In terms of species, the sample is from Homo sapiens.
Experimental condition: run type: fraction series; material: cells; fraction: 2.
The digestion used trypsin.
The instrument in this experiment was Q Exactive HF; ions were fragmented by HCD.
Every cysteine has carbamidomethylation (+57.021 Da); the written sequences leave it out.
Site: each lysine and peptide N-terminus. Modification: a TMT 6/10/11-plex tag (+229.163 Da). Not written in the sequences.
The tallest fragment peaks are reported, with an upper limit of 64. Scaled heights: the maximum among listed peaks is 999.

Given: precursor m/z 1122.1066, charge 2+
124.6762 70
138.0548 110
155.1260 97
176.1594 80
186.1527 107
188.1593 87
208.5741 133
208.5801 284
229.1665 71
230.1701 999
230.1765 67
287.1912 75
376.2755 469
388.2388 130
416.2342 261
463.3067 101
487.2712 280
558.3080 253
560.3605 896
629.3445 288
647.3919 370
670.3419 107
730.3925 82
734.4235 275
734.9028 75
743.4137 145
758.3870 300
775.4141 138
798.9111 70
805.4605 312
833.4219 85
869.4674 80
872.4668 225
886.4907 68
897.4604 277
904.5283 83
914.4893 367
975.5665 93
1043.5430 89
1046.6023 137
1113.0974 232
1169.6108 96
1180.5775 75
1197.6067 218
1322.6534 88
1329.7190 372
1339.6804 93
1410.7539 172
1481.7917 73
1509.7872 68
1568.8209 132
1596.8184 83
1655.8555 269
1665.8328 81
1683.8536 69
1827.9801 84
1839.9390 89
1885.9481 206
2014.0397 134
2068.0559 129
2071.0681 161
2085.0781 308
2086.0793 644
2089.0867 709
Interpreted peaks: 376.2755 (y1) | 463.3067 (y2) | 560.3605 (y3) | 647.3919 (y4) | 734.4235 (y5) | 805.4605 (y6) | 904.5283 (y7) | 975.5665 (y8) | 1046.6023 (y9) | 1329.7190 (y12) | 743.4137 (y13++) | 1827.9801 (y17) | 287.1912 (b1) | 416.2342 (b2) | 487.2712 (b3) | 558.3080 (b4) | 629.3445 (b5) | 758.3870 (b6) | 914.4893 (b7) | 1197.6067 (b10) | 1339.6804 (b12) | 670.3419 (b12++) | 1509.7872 (b14) | 1596.8184 (b15) | 798.9111 (b15++) | 1683.8536 (b16) | 734.9028 (y13-NH3++) | 897.4604 (b7-NH3) | 1180.5775 (b10-NH3) | 1322.6534 (b12-NH3) | 1665.8328 (b16-H2O) | 833.4219 (b16-H2O++) | 388.2388 (a2) | 730.3925 (a6) | 886.4907 (a7) | 1169.6108 (a10) | 1481.7917 (a14) | 1568.8209 (a15) | 1655.8555 (a16) | 1113.0974 (prec-H2O++) | 230.1701 (tag ion)
Candidate: GEAAAERPGEAAVASSPSK
Confidence: 99%
Also possible: none
Mods: only the fixed ones | Monoisotopic mass: 2242.1959 Da | Intensity explained: 67% | Backbone bonds with an ion: 16 of 18 | Protein match: Myristoylated alanine-rich C-kinase substrate (MARCKS, P29966) | Residues: 12-30 | Taxon: Homo sapiens | Measured neutral mass: 2242.199 Da